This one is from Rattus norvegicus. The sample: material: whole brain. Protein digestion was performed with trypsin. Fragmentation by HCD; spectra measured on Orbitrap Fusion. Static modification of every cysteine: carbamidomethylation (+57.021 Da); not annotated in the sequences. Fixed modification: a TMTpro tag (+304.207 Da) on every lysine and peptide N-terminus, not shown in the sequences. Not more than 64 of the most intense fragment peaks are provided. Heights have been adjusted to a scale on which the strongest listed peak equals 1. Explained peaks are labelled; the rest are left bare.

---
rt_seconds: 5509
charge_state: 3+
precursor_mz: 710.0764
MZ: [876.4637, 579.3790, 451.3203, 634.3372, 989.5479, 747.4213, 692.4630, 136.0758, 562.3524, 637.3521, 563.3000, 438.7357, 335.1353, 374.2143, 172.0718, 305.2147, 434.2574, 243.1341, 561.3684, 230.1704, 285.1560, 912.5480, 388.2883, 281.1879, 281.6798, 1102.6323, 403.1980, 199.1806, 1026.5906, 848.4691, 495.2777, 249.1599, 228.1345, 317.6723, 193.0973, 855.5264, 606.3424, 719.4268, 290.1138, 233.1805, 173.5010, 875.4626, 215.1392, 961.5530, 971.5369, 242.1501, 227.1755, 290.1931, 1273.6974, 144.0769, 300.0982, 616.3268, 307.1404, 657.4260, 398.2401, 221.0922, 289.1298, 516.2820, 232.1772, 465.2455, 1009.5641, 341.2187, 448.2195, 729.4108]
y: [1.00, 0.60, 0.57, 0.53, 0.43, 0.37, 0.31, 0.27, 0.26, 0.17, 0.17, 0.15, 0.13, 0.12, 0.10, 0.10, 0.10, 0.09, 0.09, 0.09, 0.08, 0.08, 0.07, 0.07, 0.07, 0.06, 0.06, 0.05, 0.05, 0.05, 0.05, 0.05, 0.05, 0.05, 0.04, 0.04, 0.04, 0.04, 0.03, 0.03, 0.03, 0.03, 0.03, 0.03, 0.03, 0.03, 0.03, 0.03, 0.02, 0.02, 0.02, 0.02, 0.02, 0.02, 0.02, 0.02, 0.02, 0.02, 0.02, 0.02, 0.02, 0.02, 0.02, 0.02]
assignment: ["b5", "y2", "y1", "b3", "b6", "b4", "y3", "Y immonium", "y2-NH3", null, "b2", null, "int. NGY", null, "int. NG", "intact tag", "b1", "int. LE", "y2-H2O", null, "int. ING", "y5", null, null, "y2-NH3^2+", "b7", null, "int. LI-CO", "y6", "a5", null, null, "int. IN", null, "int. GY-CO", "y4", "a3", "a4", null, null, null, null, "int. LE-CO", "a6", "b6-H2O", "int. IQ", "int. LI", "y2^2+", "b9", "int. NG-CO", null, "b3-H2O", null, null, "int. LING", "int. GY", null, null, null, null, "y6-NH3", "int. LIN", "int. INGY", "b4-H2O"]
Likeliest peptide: EEALELINGYIQK
ID confidence: 99%
Modifications: only the fixed ones | Chemical formula: C84[13C]14H160N18[15N]4O29 | Calculated monoisotopic mass: 2127.2073 Da | Precursor mass error: +0.0 ppm | Share of listed intensity explained: 84% | Bond coverage: 12 of 12 | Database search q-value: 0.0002 | Source protein: Peptidyl-prolyl cis-trans isomerase (Pin1, B0BNL2) | Location: 85-97 | Taxon: Rattus norvegicus | Precursor neutral mass: 2127.207 Da